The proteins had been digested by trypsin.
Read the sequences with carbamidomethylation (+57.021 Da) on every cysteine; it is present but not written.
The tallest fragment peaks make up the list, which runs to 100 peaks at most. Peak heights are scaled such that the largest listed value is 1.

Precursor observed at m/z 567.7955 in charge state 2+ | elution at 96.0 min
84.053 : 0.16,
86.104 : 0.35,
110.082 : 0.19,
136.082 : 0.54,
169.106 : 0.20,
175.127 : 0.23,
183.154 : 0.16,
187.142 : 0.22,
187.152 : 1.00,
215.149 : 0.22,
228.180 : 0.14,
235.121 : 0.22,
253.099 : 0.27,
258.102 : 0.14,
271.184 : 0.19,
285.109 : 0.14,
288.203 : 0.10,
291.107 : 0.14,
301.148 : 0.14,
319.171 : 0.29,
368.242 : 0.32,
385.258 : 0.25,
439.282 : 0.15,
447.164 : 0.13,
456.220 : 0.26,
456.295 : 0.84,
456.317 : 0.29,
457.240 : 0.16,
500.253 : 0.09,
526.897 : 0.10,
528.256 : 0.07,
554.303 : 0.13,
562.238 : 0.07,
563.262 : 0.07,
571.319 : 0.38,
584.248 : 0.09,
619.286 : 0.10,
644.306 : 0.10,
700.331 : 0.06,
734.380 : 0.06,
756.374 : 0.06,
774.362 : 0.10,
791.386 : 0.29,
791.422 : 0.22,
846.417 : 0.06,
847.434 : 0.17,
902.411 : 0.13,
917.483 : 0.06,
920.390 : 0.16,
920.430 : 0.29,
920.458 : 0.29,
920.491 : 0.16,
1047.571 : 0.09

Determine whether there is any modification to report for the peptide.
None.

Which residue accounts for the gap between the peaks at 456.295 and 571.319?
Measured gap 115.024 versus residue mass 115.027: a match to aspartate (D).

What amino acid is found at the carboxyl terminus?
Arginine, i.e. R.

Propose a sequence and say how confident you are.
TLEGYDAPLR [0.99]

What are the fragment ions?
456.295: y4, 571.319: y5, 920.458: y8, 385.258: y3, 187.142: a2, 554.303: y5-NH3, 288.203: y2, 734.380: y6